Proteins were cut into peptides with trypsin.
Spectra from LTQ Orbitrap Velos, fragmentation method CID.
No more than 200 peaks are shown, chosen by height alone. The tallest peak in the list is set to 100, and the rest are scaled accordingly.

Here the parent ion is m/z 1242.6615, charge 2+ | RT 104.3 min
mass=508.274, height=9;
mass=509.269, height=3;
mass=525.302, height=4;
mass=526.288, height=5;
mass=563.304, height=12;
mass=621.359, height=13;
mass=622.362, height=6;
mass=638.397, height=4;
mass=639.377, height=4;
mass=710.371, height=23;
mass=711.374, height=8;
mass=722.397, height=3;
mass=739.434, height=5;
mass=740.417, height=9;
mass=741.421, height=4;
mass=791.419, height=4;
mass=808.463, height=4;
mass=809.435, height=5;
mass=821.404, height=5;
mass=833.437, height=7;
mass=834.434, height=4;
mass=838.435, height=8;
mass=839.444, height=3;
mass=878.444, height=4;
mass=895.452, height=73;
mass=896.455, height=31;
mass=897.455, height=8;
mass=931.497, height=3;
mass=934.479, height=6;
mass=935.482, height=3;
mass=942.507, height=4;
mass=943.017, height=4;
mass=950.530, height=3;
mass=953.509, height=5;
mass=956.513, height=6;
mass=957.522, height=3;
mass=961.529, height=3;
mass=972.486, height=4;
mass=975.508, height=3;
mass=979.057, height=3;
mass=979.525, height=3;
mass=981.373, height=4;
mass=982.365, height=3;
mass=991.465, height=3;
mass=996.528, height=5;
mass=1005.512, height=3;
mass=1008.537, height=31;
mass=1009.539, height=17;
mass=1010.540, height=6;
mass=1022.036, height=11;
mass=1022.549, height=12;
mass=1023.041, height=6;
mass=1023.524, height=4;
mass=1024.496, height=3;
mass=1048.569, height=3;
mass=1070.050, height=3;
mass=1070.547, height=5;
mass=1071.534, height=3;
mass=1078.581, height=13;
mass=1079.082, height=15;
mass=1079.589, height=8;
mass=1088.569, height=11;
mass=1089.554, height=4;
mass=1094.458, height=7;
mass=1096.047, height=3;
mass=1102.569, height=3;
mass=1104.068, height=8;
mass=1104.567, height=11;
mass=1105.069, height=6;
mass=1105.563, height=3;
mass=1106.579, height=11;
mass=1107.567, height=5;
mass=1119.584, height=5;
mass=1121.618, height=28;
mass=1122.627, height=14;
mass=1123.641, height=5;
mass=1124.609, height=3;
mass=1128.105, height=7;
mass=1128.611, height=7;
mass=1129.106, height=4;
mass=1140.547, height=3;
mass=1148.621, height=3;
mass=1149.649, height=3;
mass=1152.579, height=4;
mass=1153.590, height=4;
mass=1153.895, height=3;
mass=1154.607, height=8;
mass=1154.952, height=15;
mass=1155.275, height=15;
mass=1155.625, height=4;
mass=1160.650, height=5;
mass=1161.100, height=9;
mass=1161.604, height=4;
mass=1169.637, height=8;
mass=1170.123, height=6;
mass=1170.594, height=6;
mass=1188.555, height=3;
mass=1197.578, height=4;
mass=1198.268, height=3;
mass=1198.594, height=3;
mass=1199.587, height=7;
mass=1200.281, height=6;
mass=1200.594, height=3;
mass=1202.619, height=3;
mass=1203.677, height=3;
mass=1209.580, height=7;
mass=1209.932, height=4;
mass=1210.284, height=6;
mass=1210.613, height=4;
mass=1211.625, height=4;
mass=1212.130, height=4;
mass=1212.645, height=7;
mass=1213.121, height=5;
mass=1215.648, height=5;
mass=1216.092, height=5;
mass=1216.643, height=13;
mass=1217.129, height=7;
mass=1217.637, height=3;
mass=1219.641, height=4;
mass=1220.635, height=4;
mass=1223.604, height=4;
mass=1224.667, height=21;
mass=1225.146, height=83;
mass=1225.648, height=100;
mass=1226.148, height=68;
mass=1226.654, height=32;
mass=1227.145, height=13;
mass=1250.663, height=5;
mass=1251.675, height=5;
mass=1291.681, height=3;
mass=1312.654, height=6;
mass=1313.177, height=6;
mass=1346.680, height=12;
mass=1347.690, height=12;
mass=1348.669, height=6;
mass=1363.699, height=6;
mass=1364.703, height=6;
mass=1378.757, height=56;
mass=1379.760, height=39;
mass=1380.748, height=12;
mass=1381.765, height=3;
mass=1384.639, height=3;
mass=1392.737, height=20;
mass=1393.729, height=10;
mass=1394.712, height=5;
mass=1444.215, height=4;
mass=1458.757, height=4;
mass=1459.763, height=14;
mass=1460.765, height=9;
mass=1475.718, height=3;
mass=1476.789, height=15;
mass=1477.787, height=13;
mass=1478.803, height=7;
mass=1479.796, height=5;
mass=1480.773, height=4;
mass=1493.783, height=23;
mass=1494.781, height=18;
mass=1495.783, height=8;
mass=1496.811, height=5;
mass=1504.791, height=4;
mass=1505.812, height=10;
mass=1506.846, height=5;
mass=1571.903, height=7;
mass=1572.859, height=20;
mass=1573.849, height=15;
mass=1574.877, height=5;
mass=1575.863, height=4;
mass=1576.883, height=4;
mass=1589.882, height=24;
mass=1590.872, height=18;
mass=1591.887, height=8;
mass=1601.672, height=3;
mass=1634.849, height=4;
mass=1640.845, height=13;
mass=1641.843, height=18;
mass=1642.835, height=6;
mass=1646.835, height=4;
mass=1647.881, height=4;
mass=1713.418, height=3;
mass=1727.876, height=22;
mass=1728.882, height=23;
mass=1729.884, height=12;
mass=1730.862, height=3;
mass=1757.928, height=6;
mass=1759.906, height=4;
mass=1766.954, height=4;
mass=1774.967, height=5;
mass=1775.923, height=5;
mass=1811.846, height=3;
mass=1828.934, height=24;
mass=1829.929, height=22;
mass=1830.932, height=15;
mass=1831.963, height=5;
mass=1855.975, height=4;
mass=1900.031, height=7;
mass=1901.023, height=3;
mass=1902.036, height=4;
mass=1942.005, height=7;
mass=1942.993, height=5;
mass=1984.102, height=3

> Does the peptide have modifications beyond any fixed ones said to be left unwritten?
No reportable modification.

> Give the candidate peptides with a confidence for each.
QTVITLTSFDKELLGQFSSEIK
Certainty: secure, 99%

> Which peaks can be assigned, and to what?
  525.302 b5-18
  526.288 b5-17
  563.304 y5
  638.397 b6-18
  639.377 b6-17
  710.371 y6
  711.374 y6 isotope
  739.434 b7-18
  740.417 b7-17
  741.421 b7-17 isotope
  821.404 y7-17
  838.435 y7
  839.444 y7 isotope
  895.452 y8
  896.455 y8 isotope
  897.455 y8 2nd isotope
  961.529 b17(2+)
  996.528 b18-17(2+)
  1008.537 y9
  1009.539 y9 isotope
  1010.540 y9 2nd isotope
  1022.036 y18(2+)
  1070.050 y19-17(2+)
  1070.547 y19-17(2+) isotope
  1078.581 y19(2+)
  1079.082 y19(2+) isotope
  1079.589 y19(2+) 2nd isotope
  1088.569 b10-18
  1089.554 b10-17
  1104.068 b20-18(2+)
  1104.567 b20-17(2+)
  1105.069 b20-17(2+) isotope
  1105.563 b20-17(2+) 2nd isotope
  1106.579 b10
  1119.584 y20-17(2+)
  1121.618 y10
  1122.627 y10 isotope
  1123.641 y10 2nd isotope
  1128.105 y20(2+)
  1128.611 y20(2+) isotope
  1129.106 y20(2+) 2nd isotope
  1161.100 b21-17(2+)
  1161.604 b21-17(2+) isotope
  1169.637 y21-18(2+)
  1170.123 y21-17(2+)
  1216.643 b11-18
  1217.637 b11-18 isotope
  1250.663 y11
  1251.675 y11 isotope
  1346.680 b12-17
  1347.690 b12-17 isotope
  1363.699 b12
  1364.703 b12 isotope
  1378.757 y12
  1379.760 y12 isotope
  1459.763 b13-17
  1460.765 b13-17 isotope
  1476.789 b13
  1477.787 b13 isotope
  1478.803 b13 2nd isotope
  1479.796 b13 3rd isotope
  1493.783 y13
  1494.781 y13 isotope
  1495.783 y13 2nd isotope
  1572.859 b14-17
  1573.849 b14-17 isotope
  1589.882 b14
  1640.845 y14
  1641.843 y14 isotope
  1642.835 y14 2nd isotope
  1727.876 y15
  1728.882 y15 isotope
  1729.884 y15 2nd isotope
  1757.928 b16-17
  1774.967 b16
  1828.934 y16
  1829.929 y16 isotope
  1830.932 y16 2nd isotope
  1942.005 y17
  1942.993 y17 isotope

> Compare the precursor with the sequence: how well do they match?
Compared with the calculated m/z (1242.6652), the error amounts to -3.0 ppm.

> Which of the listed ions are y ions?
y5, y6, y7, y8, y9, y10, y11, y12, y13, y14, y15, y16, y17, y18, y19 and y20.